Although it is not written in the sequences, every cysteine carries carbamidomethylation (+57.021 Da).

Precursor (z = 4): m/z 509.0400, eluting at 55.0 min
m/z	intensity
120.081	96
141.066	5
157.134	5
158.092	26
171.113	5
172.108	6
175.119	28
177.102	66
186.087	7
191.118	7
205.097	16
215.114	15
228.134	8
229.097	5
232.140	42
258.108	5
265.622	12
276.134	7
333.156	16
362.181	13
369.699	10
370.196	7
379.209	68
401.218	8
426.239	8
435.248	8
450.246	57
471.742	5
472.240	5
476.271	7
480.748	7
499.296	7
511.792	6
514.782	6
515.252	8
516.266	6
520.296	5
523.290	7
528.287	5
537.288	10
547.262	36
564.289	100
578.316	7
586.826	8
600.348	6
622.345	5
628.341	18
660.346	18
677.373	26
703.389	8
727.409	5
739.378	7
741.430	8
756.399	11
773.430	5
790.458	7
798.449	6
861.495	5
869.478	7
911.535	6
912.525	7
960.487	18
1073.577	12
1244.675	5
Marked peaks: 120.08 immonium F; 158.09 y1-17; 171.11 int(VA); 175.12 y1; 177.10 a2; 186.09 int(NA); 205.10 b2; 215.11 y2-17; 228.13 int(LN); 232.14 y2; 258.11 int(QE); 276.13 int(FQ); 333.16 b3; 362.18 y3-17; 379.21 y3; 450.25 y4; 471.74 b8-18(2+); 472.24 b8-17(2+); 480.75 b8(2+); 499.30 int(QLTR); 528.29 b9-18(2+); 537.29 b9(2+); 547.26 y5-17; 564.29 y5; 578.32 b10-17(2+); 586.83 b10(2+); 622.35 b11(2+); 660.35 y6-17; 677.37 y6; 703.39 b6; 773.43 y7-17; 790.46 y7; 861.50 y8; 960.49 b8; 1073.58 b9
Top candidate: GFQLTRQEIVALLNAFGR
P(correct): 0.90
Mods: none
Molecular formula: C92H149N27O25
Error: +4.5 ppm
Share of listed intensity explained: 78%
Source protein: ERO1-like protein beta (ERO1B, Q86YB8)
Position in protein: 431-448
Precursor neutral mass: 2032.131 Da
Residues the ladder does not order: G1-F2, L4-R6, Q7-E8

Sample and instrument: Sample organism: Homo sapiens. Digestion of the proteins employed trypsin. Precursors were fragmented using HCD.